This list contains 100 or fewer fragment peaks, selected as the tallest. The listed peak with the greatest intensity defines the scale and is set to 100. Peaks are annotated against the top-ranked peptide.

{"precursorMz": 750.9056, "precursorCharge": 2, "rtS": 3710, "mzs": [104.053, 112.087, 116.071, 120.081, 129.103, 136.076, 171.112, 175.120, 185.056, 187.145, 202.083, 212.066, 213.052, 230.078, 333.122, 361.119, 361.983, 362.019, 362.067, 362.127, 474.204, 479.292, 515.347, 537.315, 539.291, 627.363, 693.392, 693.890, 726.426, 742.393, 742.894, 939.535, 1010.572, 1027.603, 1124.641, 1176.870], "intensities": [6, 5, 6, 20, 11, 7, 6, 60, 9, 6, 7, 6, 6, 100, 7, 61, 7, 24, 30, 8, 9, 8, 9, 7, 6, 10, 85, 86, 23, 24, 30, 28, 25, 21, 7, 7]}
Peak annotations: 175.120: y1 +R, 515.347: y4 +ALR, 1027.603: y9, 693.392: y12++ +NML, 230.078: b2 +DN, 361.119: b3 +M, 474.204: b4 +L, 627.363: y5-NH3, 726.426: y6-NH3, 939.535: y8-NH3, 1010.572: y9-NH3, 212.066: b2-H2O, 213.052: b2-NH3, 202.083: a2, 333.122: a3, 742.393: precursor-NH3++, 104.053: M immonium, 112.087: R-NH3 immonium, 693.890: y12++ M+1, 742.894: precursor-NH3++ M+1
Top hit: DNMLANVVEALRR
Assignment confidence: very high
Runners-up: n/a
PTMs: none
Elemental formula: C62H109N21O20S
Calculated monoisotopic mass: 1499.7878 Da
Cleavages seen: 6 of 12
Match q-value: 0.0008
Source protein: Large ribosomal subunit protein uL16 (rpl10, Q54J69)
Protein's organism: Dictyostelium discoideum
Neutral mass: 1499.797 Da

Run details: Derived from Dictyostelium discoideum. Proteins were proteolysed with trypsin. Mass spectrometer: Q Exactive. Fragmentation method: HCD.